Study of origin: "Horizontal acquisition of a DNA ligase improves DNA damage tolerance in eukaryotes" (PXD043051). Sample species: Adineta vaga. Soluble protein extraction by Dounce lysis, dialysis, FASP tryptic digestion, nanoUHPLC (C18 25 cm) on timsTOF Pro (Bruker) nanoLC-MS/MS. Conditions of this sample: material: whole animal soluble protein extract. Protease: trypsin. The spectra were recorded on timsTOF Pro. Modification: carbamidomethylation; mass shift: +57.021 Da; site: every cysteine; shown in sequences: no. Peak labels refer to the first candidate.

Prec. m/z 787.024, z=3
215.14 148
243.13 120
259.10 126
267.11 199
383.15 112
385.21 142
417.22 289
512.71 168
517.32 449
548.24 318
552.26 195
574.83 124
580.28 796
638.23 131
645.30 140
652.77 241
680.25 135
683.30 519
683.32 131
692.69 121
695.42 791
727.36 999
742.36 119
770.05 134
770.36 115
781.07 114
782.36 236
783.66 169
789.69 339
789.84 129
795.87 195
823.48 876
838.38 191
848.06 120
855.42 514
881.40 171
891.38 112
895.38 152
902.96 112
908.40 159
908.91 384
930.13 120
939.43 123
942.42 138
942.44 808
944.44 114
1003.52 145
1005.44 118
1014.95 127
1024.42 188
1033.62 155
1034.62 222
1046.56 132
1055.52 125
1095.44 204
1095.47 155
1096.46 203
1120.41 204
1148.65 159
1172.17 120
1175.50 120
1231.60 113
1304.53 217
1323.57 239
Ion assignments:
- y(3), 417.22
- y(4), 580.28
- y(5), 727.36
- y(6), 855.42
- y(7), 942.44
- y(8), 1055.52
- b(4), 385.21
- b(11), 1175.50
- b(12), 1304.53
- y(6)-17, 838.38
- y(17)-17^2, 1014.95
Interpretation: AIEACPSESTEELSQFYQNR
Conf.: 90%
Modifications: only the fixed ones; Bond coverage: 8 of 19; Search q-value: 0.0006